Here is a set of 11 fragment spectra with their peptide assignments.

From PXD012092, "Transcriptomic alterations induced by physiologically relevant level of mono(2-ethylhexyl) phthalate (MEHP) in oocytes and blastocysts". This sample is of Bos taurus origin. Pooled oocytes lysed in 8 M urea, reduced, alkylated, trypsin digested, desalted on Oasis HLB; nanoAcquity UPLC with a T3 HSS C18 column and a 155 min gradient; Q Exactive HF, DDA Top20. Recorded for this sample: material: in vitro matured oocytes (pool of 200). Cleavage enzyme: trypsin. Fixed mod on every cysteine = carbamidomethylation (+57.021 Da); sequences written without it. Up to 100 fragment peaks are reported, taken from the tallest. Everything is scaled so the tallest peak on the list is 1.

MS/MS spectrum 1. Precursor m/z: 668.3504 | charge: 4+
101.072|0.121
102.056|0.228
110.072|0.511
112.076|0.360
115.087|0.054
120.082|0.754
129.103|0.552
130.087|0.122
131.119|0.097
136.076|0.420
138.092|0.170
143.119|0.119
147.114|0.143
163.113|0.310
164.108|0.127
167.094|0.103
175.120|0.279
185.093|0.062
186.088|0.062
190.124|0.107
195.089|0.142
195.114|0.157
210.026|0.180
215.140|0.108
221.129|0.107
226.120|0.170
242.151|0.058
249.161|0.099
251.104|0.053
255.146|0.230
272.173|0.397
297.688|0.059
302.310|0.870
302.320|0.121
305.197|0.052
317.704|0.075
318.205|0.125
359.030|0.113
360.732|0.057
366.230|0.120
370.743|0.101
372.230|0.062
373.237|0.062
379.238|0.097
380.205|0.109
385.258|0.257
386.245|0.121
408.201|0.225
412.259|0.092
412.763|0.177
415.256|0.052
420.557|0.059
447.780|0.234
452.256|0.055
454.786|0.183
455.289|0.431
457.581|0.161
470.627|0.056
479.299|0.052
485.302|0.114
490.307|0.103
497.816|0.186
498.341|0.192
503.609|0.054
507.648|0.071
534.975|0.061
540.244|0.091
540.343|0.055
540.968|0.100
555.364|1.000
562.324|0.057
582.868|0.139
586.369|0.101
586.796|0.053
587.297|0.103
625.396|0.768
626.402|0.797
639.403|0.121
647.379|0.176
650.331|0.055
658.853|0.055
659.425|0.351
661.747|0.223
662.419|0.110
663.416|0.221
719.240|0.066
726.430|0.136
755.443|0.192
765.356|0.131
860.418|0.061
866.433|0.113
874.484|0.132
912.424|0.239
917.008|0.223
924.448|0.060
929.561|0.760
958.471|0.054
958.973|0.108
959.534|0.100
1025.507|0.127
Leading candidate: LQGHDVDFLITHPQEGQEAGLLPR - 99%
Mods: none; Share of listed intensity explained: 32%; Organism: Bos taurus; Residues whose order the peaks leave open: L1-Q2, G3-V6, I10-Q17
Ions assigned: 555.364 y5 | 626.402 y6 | 120.082 immonium F | 110.072 immonium H | 272.173 y2 | 175.120 y1 | 385.258 y3 | 912.424 b8 | 255.146 y2-NH3 | 102.056 immonium E | 498.341 y4 | 755.443 y7 | 765.356 b7 | 1025.507 b9 | 101.072 immonium Q | 958.973 b17^2+ 13C | 540.244 int PQEGQ | 242.151 b2 | 650.331 b6 | 958.471 b17^2+

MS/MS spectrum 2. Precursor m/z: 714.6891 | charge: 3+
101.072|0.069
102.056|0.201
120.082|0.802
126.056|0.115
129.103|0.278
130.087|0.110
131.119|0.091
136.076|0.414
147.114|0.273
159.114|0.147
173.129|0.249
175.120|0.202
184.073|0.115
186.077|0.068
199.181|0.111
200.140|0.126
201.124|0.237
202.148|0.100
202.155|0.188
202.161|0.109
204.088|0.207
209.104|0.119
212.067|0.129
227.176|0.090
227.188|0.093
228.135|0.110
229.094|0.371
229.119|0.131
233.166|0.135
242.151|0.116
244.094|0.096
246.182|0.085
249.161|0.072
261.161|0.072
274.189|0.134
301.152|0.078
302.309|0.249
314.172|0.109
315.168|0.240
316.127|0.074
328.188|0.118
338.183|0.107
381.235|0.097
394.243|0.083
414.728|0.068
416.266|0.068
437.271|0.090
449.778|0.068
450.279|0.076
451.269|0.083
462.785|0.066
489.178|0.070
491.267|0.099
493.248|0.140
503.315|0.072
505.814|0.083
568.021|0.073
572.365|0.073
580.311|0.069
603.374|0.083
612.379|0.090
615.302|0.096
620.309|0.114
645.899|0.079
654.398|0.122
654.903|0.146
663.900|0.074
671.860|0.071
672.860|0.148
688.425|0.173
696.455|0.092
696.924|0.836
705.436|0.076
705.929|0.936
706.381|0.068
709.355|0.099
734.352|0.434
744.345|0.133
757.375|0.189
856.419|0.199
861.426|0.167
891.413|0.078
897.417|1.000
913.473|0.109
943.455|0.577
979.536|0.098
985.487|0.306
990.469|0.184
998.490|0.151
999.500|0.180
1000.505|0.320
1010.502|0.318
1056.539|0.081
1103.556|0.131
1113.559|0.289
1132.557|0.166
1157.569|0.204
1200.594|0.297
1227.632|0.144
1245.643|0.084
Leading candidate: LQKEEEVEFLYNENMVK - 99%
Mods: none; Share of listed intensity explained: 32%; Organism: Bos taurus; Residues whose order the peaks leave open: L1-Q2, K3-E6, V7-E8, N14-M15
Ions assigned: 897.417 y7 | 120.082 immonium F | 734.352 y6 | 136.076 immonium Y | 1010.502 y8 | 985.487 b8 | 129.103 y1-H2O | 147.114 y1 | 1157.569 y9 | 102.056 immonium E | 757.375 b6 | 1132.557 b9 | 1227.632 b10-H2O | 493.248 b8^2+ | 242.151 b2 | 620.309 y5 | 130.087 y1-NH3 | 491.267 y4 | 246.182 y2 | 1245.643 b10 | 489.178 int NENM | 101.072 immonium Q

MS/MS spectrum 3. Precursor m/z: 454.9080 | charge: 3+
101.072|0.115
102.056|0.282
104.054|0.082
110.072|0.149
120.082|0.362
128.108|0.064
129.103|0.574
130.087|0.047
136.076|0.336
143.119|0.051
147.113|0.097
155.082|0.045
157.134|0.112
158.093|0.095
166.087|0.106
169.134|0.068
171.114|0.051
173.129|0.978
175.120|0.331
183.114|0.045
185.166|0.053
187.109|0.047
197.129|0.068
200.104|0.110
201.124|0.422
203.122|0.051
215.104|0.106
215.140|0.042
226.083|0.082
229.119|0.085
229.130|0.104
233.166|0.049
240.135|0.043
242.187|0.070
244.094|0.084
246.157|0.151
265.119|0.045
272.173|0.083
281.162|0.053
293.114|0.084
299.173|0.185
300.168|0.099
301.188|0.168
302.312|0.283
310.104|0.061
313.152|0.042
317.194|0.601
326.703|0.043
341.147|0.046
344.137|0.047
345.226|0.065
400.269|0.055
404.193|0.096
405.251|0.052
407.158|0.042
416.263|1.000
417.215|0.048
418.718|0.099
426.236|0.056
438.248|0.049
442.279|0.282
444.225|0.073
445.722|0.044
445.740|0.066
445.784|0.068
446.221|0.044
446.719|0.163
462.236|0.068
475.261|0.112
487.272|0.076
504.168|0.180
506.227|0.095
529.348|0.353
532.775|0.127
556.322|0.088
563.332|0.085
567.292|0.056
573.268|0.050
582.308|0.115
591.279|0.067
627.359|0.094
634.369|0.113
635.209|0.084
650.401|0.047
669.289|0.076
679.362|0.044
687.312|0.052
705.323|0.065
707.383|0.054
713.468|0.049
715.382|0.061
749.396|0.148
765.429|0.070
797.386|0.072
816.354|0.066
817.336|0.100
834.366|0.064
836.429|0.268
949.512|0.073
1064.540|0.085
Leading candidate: QAVYENELVAAR - 99%
Mods: none; Share of listed intensity explained: 38%; Organism: Bos taurus; Residues whose order the peaks leave open: Q1-A2
Ions assigned: 416.263 y4 | 317.194 y3 | 529.348 y5 | 136.076 immonium Y | 175.120 y1 | 102.056 immonium E | 299.173 b3 | 246.157 y2 | 532.775 y9^2+ | 582.308 y10^2+ | 101.072 a1 | 200.104 b2 | 229.130 y2-NH3 | 817.336 b7-NH3 | 300.168 y3-NH3 | 506.227 int VYEN | 158.093 y1-NH3 | 1064.540 y9 | 444.225 b4-H2O | 462.236 b4 | 591.279 b5 | 816.354 b7-H2O | 705.323 b6 | 834.366 b7 | 281.162 b3-H2O | 687.312 b6-H2O | 573.268 b5-H2O | 407.158 int YEN

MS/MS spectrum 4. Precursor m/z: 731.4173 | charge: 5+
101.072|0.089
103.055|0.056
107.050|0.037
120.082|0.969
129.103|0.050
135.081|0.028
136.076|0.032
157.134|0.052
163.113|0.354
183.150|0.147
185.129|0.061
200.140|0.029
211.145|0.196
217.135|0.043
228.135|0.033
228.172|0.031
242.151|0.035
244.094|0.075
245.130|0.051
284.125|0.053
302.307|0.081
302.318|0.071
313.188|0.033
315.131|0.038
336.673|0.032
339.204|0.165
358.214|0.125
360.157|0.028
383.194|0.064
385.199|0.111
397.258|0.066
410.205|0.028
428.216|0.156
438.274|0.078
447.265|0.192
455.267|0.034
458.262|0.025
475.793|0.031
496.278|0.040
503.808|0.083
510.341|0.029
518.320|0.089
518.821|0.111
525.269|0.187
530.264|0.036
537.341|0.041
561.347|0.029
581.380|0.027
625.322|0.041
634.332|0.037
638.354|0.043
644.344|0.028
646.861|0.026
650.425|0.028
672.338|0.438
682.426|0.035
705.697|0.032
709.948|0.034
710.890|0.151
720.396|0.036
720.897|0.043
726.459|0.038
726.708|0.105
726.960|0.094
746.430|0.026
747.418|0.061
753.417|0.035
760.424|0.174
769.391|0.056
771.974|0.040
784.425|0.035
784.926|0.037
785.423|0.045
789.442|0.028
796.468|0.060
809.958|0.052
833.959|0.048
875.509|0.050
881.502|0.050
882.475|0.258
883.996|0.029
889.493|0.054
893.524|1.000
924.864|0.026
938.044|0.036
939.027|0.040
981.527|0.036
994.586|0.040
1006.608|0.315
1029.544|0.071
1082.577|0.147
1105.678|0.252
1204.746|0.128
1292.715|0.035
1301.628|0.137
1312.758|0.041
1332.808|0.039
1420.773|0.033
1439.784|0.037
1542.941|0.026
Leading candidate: LAQDPFPLFPGEVLEKDITPLQVVLPNTALHLK - 99%
Mods: none; Share of listed intensity explained: 69%; Organism: Bos taurus; Residues whose order the peaks leave open: L1-A2, P10-T19, P20-L21, H31-K33
Ions assigned: 893.524 y8 | 120.082 immonium F | 672.338 b6 | 1006.608 y9 | 882.475 b8 | 1105.678 y10 | 211.145 int PL | 447.265 y8^2+ | 525.269 b5 | 339.204 int PLQ | 428.216 b4 | 183.150 int PL-CO | 1204.746 y11 | 358.214 int FPL | 101.072 immonium Q | 503.808 y9^2+ | 438.274 int PLQV | 244.094 int QD | 1029.544 b9 | 397.258 y3 | 383.194 int PGEV | 185.129 b2 | 796.468 y7 | 769.391 b7 | 284.125 int PGE | 157.134 a2 | 245.130 int PF | 875.509 y24^3+ | 129.103 y1-H2O | 217.135 int PF-CO | 625.322 int PGEVLE | 537.341 int PLQVV | 1312.758 y24^2+ | 496.278 int PGEVL | 771.974 y14^2+ | 994.586 y27^3+ | 1332.808 y12 | 315.131 int AQD | 634.332 int PNTALH | 242.151 int LQ | 682.426 y6 | 455.267 int PFPL | 313.188 b3 | 1420.773 b26-NH3^2+ | 228.135 int QV | 200.140 int QV-CO | 510.341 y4 | 360.157 int DPF | 644.344 a6 | 410.205 b4-H2O | 650.425 int PLQVVL | 581.380 y5 | 1542.941 y14 | 458.262 int KDIT

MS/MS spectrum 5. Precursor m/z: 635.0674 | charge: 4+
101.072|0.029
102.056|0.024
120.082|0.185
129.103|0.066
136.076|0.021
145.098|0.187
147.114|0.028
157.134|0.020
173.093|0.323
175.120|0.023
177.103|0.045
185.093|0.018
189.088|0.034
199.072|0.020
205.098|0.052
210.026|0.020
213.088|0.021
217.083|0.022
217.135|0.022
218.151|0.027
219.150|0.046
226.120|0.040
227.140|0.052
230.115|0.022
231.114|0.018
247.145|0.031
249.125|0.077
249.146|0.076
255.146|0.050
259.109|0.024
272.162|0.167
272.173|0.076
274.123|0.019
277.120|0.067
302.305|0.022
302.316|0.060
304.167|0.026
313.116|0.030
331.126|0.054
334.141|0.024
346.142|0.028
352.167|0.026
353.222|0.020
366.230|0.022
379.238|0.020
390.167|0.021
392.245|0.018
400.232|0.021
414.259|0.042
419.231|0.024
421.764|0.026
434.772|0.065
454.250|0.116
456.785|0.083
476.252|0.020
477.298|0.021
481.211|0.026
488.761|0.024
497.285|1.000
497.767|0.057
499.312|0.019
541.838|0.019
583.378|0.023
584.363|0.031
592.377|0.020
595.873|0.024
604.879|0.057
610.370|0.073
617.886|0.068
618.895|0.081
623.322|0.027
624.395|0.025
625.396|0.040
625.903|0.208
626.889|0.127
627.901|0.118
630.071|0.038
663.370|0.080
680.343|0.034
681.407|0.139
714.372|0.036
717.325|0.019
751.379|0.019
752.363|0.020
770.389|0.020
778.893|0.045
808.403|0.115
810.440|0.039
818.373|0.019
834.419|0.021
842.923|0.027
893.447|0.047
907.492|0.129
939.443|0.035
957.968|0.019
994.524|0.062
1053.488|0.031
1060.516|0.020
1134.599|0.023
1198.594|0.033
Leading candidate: TAVFGFETQETKGPDTM(ox)ALPQPR - 99%
Mods: oxidation on M17; Share of listed intensity explained: 57%; Organism: Bos taurus; Residues whose order the peaks leave open: T1-A2, T11-K12, G13-M17
Ions assigned: 497.285 y4 | 173.093 b2 | 145.098 a2 | 120.082 immonium F | 272.162 b3 | 681.407 y6 | 249.125 int FE-CO | 272.173 y2 | 249.146 y4^2+ | 610.370 y5 | 277.120 int FE | 205.098 int FG | 255.146 y2-NH3 | 893.447 y16^2+ | 219.150 int VF-CO | 778.893 y14^2+ | 177.103 int FG-CO | 226.120 int PQ | 714.372 y13^2+ | 189.088 int DT-CO | 1198.594 y11 | 247.145 int VF | 101.072 immonium Q | 842.923 y15^2+ | 623.322 b6 | 304.167 int VFG | 352.167 int FGF | 481.211 int FGFE | 419.231 b4 | 334.141 int GFE | 102.056 immonium E | 259.109 int FE-H2O | 1134.599 y11-CH4SO | 175.120 y1 | 217.083 int DT | 230.115 int TQ | 213.088 int PD | 400.232 y3 | 199.072 int DT-H2O | 752.363 b7 | 1060.516 b20-H2O^2+ | 476.252 b5 | 957.968 y17^2+ | 185.093 int PD-CO

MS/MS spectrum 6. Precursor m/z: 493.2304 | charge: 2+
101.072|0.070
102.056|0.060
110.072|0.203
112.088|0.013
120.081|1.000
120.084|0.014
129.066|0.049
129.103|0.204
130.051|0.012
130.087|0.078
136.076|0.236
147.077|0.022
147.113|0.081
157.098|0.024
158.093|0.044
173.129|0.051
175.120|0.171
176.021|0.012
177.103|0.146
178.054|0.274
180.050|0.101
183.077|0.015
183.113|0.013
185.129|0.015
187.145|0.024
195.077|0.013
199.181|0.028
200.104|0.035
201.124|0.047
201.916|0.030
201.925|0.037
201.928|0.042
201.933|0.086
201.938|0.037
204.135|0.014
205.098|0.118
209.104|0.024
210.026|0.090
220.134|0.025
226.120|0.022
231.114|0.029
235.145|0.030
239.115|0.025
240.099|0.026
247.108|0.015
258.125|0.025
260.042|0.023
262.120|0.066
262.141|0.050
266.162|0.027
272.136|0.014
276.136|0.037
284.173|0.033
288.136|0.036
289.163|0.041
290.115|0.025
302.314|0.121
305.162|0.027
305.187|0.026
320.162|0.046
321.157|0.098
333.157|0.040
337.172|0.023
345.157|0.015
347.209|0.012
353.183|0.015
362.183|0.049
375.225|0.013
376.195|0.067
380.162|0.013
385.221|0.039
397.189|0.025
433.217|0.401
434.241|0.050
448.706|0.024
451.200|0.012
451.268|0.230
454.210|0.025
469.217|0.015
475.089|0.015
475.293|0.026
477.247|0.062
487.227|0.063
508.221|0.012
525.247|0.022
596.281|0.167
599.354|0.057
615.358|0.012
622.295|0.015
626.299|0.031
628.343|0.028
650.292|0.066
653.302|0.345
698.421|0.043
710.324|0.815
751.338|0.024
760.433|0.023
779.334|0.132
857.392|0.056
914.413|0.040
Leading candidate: AGFGGYGSGGR - 99%
Mods: none; Share of listed intensity explained: 53%; Organism: Bos taurus; Residues whose order the peaks leave open: none
Ions assigned: 120.081 immonium F | 710.324 y8 | 433.217 y5 | 653.302 y7 | 136.076 immonium Y | 175.120 y1 | 596.281 y6 | 177.103 int GF-CO | 205.098 int GF | 101.072 a2 | 376.195 y4 | 262.120 int GFG | 857.392 y9 | 129.066 b2 | 158.093 y1-NH3 | 289.163 y3 | 333.157 b4 | 914.413 y10 | 276.136 b3 | 305.162 a4 | 258.125 b3-H2O | 448.706 y10-H2O^2+ | 272.136 y3-NH3 | 112.088 immonium R-NH3

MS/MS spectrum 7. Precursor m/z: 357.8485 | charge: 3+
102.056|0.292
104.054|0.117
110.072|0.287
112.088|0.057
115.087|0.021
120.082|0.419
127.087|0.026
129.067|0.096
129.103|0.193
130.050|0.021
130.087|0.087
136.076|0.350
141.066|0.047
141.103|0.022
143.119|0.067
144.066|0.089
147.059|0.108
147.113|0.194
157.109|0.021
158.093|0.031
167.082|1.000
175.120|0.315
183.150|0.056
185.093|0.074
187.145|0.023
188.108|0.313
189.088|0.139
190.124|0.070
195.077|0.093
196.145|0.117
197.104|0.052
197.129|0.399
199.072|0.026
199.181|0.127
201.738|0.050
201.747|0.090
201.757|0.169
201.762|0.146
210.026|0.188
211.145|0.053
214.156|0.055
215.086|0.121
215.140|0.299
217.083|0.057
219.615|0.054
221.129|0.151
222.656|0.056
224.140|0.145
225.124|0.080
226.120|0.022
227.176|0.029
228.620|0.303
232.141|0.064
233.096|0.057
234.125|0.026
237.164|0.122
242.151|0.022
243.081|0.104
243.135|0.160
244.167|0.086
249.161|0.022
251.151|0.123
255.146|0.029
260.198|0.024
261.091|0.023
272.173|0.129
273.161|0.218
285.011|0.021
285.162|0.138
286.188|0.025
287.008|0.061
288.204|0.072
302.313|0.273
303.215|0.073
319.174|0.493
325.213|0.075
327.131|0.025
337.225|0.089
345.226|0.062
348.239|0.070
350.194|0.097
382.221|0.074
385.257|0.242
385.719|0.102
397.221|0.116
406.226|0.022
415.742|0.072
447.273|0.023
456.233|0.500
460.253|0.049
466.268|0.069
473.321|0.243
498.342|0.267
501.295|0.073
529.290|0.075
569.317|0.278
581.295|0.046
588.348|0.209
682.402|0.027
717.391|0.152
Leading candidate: EMEILHSGR - 99%
Mods: none; Share of listed intensity explained: 26%; Organism: Bos taurus; Residues whose order the peaks leave open: E1-M2
Ions assigned: 456.233 y4 | 319.174 y3 | 175.120 y1 | 228.620 y4^2+ | 102.056 a1 | 110.072 immonium H | 569.317 y5 | 285.162 y5^2+ | 104.054 immonium M | 397.221 y7-H2O^2+ | 243.081 b2-H2O | 232.141 y2 | 233.096 a2 | 112.088 immonium R-NH3 | 219.615 y4-H2O^2+ | 158.093 y1-NH3 | 682.402 y6 | 261.091 b2 | 406.226 y7^2+ | 157.109 y1-H2O

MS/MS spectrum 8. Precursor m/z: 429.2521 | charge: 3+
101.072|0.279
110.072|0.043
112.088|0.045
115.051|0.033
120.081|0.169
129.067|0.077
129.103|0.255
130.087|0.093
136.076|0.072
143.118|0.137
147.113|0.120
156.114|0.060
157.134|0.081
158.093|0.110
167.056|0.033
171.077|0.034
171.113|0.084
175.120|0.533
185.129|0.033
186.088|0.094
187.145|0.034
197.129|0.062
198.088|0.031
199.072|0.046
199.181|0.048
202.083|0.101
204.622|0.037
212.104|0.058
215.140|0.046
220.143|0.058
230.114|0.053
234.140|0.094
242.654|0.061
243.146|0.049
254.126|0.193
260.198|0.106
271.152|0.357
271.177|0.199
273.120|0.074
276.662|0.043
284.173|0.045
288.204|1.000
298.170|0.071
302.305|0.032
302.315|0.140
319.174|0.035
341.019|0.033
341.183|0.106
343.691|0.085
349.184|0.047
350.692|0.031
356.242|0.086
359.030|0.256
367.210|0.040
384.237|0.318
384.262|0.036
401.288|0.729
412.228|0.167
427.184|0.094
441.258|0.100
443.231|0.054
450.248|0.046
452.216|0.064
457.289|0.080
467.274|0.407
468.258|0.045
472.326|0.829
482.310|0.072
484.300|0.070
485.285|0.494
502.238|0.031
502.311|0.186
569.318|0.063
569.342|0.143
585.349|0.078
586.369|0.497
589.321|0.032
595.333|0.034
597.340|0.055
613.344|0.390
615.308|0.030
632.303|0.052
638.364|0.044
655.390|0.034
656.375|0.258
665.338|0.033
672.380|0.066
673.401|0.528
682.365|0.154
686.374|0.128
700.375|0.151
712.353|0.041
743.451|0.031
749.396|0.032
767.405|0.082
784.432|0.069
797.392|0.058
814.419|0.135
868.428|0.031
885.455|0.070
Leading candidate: NRLTQSNAILR - 99%
Mods: none; Share of listed intensity explained: 71%; Organism: Bos taurus; Residues whose order the peaks leave open: N1-R2
Ions assigned: 288.204 y2 | 472.326 y4 | 401.288 y3 | 175.120 y1 | 673.401 y6 | 586.369 y5 | 485.285 b4 | 467.274 b4-H2O | 613.344 b5 | 271.152 b2 | 384.237 b3 | 101.072 immonium Q | 656.375 y6-NH3 | 271.177 y2-NH3 | 254.126 b2-NH3 | 682.365 b6-H2O | 700.375 b6 | 569.342 y5-NH3 | 814.419 b7 | 158.093 y1-NH3 | 202.083 int SN | 186.088 int NA | 234.140 b4-H2O^2+ | 356.242 a3 | 157.134 int AI-CO | 457.289 a4 | 585.349 a5 | 273.120 int SNA | 298.170 b5-H2O^2+ | 885.455 b8 | 784.432 y7-NH3 | 672.380 a6 | 197.129 int LT-H2O | 212.104 int TQ-H2O | 797.392 b7-NH3 | 443.231 b8^2+ | 230.114 int TQ | 243.146 b4^2+ | 215.140 int LT | 112.088 immonium R-NH3 | 468.258 b4-NH3 | 367.210 b3-NH3 | 384.262 y3-NH3 | 187.145 int LT-CO | 595.333 b5-H2O | 655.390 y6-H2O | 185.129 int AI | 350.692 b6^2+ | 868.428 b8-NH3

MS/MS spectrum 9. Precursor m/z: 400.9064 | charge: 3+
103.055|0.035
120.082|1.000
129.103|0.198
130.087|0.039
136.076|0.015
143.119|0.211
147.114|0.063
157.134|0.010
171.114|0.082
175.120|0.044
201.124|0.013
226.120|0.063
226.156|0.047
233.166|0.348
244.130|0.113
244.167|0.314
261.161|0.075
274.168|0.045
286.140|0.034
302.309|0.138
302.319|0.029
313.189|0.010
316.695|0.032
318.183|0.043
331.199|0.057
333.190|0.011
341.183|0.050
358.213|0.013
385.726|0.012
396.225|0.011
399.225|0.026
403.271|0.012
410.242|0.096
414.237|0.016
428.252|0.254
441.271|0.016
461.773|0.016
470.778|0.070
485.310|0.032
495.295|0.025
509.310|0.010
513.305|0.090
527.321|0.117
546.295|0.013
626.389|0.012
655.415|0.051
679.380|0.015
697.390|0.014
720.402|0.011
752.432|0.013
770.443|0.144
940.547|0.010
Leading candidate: FLGLDKVPSPK - 99%
Mods: none; Share of listed intensity explained: 83%; Residues whose order the peaks leave open: F1-L2
Ions assigned: 120.082 immonium F | 233.166 a2 | 244.167 y2 | 428.252 y4 | 143.119 int LG-CO | 129.103 y1-H2O | 770.443 y7 | 527.321 y5 | 244.130 int DK | 410.242 y4-H2O | 171.114 int LG | 261.161 b2 | 470.778 y9^2+ | 147.114 y1 | 331.199 y3 | 655.415 y6 | 226.156 y2-H2O | 318.183 b3 | 130.087 y1-NH3 | 286.140 int GLD | 399.225 int LGLD | 461.773 y9-H2O^2+ | 414.237 int GLDK | 752.432 y7-H2O | 546.295 b5 | 385.726 y7^2+ | 509.310 y5-H2O | 940.547 y9 | 313.189 y3-H2O

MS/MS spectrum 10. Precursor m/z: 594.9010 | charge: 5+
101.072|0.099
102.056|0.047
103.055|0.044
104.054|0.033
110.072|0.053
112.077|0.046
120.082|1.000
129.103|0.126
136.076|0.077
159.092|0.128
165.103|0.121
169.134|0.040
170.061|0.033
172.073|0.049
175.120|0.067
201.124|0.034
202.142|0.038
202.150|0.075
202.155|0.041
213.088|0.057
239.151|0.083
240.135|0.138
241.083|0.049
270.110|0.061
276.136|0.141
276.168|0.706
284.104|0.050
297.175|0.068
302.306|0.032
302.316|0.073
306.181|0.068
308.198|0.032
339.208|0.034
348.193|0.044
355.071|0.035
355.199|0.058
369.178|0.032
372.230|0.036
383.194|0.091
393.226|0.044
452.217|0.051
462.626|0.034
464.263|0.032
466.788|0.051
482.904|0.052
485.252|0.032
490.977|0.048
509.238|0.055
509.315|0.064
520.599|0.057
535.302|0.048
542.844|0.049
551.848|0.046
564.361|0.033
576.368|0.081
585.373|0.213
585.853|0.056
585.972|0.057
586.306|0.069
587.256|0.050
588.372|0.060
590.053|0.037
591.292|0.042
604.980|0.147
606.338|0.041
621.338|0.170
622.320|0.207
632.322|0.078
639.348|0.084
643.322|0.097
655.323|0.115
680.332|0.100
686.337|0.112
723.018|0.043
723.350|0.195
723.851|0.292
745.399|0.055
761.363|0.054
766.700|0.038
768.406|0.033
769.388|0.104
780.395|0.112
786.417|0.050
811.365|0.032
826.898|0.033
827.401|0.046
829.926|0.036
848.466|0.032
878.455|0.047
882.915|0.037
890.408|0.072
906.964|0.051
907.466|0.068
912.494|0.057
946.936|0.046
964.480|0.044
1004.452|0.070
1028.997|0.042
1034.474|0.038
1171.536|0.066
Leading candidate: QKPDGIFQEDGPVIHQEMIGGFRDTR - 99%
Mods: none; Share of listed intensity explained: 58%; Residues whose order the peaks leave open: Q1-I6, E17-D24
Ions assigned: 120.082 immonium F | 276.168 y2 | 723.851 y12^2+ | 622.320 b6-NH3 | 621.338 b6-H2O | 604.980 y16^3+ | 276.136 int FQ | 240.135 b2-NH3 | 655.323 y11^2+ | 686.337 y18^3+ | 780.395 y13^2+ | 769.388 b7-NH3 | 101.072 a1 | 643.322 y17^3+ | 383.194 int PDGI | 639.348 b6 | 239.151 b2-H2O | 586.306 y15^3+ 13C | 907.466 y16^2+ 13C | 175.120 y1 | 270.110 int PDG | 585.972 y15^3+ | 213.088 int PD | 520.599 y13^3+ | 509.238 b5-NH3 | 110.072 immonium H | 482.904 y12^3+ | 906.964 y16^2+ | 452.217 b4-NH3 | 786.417 b7 | 102.056 immonium E | 878.455 y15^2+ | 964.480 y17^2+ | 1028.997 y18^2+ | 591.292 y10^2+ | 829.926 y14^2+ | 104.054 immonium M | 768.406 b7-H2O | 369.178 int DGPV

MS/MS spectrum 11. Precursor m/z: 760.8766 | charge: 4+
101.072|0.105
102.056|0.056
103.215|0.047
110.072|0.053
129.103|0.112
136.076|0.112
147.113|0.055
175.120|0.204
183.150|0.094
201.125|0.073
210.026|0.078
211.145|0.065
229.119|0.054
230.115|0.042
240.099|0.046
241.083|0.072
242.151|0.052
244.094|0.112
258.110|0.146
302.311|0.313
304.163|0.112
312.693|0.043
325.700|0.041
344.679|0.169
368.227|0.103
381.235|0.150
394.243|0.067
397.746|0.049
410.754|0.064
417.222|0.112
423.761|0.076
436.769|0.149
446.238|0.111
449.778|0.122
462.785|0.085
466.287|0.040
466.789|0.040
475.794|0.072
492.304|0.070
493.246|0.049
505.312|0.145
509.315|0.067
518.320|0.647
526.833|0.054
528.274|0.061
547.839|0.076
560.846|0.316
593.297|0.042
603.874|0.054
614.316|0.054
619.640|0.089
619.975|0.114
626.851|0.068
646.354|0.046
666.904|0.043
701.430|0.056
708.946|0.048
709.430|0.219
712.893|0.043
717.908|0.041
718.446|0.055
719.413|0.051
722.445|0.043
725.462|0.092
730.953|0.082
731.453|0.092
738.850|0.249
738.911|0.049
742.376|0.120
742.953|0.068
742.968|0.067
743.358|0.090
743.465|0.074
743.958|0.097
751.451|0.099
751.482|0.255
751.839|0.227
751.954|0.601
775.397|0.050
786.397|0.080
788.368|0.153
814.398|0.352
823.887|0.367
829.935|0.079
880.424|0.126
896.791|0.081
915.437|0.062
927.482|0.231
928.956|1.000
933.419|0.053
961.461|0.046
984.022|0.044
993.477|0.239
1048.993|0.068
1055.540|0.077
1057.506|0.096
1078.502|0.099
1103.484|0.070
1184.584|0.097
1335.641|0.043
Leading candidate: GGEEKLEAIQEPLAAEREEGEESLAAER - 99%
Mods: none; Share of listed intensity explained: 35%; Organism: Bos taurus; Residues whose order the peaks leave open: G1-E3, E4-L6, A15-E19, G20-E21, S23-L24
Ions assigned: 928.956 y17^2+ | 823.887 y15^2+ | 814.398 b8 | 993.477 y18^2+ | 927.482 b9 | 175.120 y1 | 788.368 y14^2+ | 880.424 y16^2+ | 619.975 y17^3+ 13C | 244.094 b3 | 304.163 y2 | 446.238 y4 | 101.072 immonium Q | 1184.584 b11 | 1057.506 y19^2+ | 743.358 b7 | 619.640 y17^3+ | 786.397 a8 | 1055.540 b10 | 1048.993 y19-NH3^2+ | 528.274 b10^2+ | 102.056 immonium E | 614.316 b6 | 775.397 y7 | 646.354 y6 | 961.461 y9